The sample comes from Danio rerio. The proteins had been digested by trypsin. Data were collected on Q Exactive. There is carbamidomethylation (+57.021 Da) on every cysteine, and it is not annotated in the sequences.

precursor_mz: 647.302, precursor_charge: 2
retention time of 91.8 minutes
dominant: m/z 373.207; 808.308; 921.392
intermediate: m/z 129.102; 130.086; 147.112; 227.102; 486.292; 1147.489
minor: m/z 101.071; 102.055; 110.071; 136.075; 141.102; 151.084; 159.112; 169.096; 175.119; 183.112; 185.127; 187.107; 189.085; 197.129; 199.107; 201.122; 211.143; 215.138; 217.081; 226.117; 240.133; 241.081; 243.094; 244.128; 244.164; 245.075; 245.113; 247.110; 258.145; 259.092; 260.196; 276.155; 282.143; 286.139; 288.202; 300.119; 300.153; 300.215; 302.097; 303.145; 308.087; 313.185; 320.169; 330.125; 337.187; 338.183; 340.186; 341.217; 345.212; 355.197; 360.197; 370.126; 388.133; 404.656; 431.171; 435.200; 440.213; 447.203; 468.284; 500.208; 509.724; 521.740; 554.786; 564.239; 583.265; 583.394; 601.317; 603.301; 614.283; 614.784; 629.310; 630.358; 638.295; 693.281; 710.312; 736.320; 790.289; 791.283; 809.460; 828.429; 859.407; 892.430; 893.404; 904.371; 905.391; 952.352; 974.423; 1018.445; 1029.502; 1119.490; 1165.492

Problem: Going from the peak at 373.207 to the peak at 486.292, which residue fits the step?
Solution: The step is 113.085; leucine or isoleucine (L/I) has residue mass 113.084 and matches it.

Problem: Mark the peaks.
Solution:
  147.112 y1
  276.155 y2
  373.207 y3
  486.292 y4
  601.317 y5
  859.407 y7
  974.423 y8
  320.169 b2
  435.200 b3
  564.239 b4
  693.281 b5
  808.308 b6
  404.656 b6^2
  921.392 b7
  1018.445 b8
  509.724 b8^2
  1147.489 b9
  129.102 y1-18
  130.086 y1-17
  258.145 y2-18
  355.197 y3-18
  468.284 y4-18
  303.145 b2-17
  791.283 b6-17
  904.371 b7-17
  893.404 a7
  1119.490 a9
  638.295 prec-18^2
  199.107 int PE-28
  211.143 int LP
  217.081 int DE-28
  227.102 int PE
  241.081 int EE-18
  245.075 int DE
  259.092 int EE
  340.186 int LPE
  102.055 imm(E)
  136.075 imm(Y)

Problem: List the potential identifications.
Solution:
1. YRDEEDLPEK 99%

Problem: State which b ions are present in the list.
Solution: b2, b3, b4, b5, b6, b7, b8 and b9.

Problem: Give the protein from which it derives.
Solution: Allograft inflammatory factor 1-like (aif1l, Q6PBZ5), residues 37 to 46.

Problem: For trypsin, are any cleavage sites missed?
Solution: 1, namely after R2.

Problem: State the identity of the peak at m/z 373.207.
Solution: You are looking at y3 at m/z 373.207, which corresponds to the last 3 residues (PEK), charge 1+.